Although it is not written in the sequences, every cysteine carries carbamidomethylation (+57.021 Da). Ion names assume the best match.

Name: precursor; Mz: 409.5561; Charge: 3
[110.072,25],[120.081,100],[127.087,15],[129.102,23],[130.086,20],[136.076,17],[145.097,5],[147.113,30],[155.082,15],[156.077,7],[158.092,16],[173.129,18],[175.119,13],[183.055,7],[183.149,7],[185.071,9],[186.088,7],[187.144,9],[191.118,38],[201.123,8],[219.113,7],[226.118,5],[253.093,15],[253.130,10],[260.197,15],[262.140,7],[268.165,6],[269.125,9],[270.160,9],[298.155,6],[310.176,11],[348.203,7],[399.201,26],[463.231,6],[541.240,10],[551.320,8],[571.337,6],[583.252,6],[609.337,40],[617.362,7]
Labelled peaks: immonium H (110.072), immonium F (120.081), y(1)-H2O+ (129.102), y(1)-NH3+ (130.086), y(1)+ (147.113), NA-CO internal (158.092), NA internal (186.088), a(2)+ (191.118), b(2)+ (219.113), HD internal (253.093), y(2)+ (262.140), PIH internal (348.203), y(3)+ (399.201), PIHD internal (463.231), y(5)+ (609.337)
Best hit: AFNATLPIHDK (confident, 99%)
Formula: C56H87N15O16; Theoretical neutral mass: 1225.6455 Da; Precursor mass error: +0.8 ppm; Bond coverage: 5 of 10; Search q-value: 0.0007; Measured neutral mass: 1225.646 Da; Stretches of unproven order: A1-F2, N3-L6, P7-I8

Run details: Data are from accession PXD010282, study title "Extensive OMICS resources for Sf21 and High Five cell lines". Species in the dataset: Spodoptera frugiperda and Trichoplusia ni. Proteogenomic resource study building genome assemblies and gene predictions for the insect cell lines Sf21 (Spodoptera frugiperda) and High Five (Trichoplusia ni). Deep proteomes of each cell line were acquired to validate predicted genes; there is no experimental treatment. Recorded for this sample: strain: Sf21; material: cells; extract: tryptic peptides, high pH reversed-phase prefractionated; method: MaxQuant Andromeda peak list, HCD FTMS. The peptides result from digestion with trypsin. Multiply charged fragments may be listed at their singly charged m/z, since the data were charge-deconvoluted.